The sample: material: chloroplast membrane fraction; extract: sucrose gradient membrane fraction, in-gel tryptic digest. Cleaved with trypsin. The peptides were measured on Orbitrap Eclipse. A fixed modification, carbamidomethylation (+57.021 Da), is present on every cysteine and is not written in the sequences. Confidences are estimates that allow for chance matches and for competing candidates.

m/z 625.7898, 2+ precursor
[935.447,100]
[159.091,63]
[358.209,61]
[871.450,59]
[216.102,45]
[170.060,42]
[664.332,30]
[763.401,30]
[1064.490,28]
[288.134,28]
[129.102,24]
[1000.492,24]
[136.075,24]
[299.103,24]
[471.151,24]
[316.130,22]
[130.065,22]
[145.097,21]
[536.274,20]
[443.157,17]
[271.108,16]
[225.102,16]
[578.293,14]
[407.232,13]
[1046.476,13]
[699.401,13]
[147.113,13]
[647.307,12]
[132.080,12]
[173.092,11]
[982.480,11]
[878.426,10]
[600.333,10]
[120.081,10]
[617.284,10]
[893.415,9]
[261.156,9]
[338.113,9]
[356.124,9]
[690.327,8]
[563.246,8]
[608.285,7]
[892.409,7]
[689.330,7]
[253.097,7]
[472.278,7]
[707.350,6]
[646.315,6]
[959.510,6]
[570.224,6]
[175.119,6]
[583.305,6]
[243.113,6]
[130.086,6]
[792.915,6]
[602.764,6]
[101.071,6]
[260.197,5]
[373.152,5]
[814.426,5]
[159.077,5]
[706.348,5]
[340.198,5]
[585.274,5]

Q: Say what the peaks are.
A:
y(1): 147.113
y(2): 260.197
y(3): 407.232
y(4): 536.274
y(5): 664.332
y(6): 763.401
y(7): 878.426
y(8): 935.447
y(9): 1064.490
b(2): 316.130
b(3): 373.152
y(1)-H2O: 129.102
y(1)-NH3: 130.086
y(4)-CH4SO: 472.278
y(5)-CH4SO: 600.333
y(5)-NH3: 647.307
y(6)-CH4SO: 699.401
y(7)-CH4SO: 814.426
y(8)-CH4SO: 871.450
y(9)-CH4SO: 1000.492
y(9)-H2O: 1046.476
a(2): 288.134
imm. Q: 101.071
imm. W: 159.091

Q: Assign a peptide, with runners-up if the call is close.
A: WEGDVQEM[+15.9949]LK
Chance of being right: 99%

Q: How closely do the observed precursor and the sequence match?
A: The expected m/z is 625.7897, making the error +0.1 ppm.

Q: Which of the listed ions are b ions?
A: b2 and b3.

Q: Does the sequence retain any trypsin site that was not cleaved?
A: No.

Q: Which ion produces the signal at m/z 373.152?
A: The peak at m/z 373.152 comes from b(3), that is, the first 3 residues (WEG), charge 1+.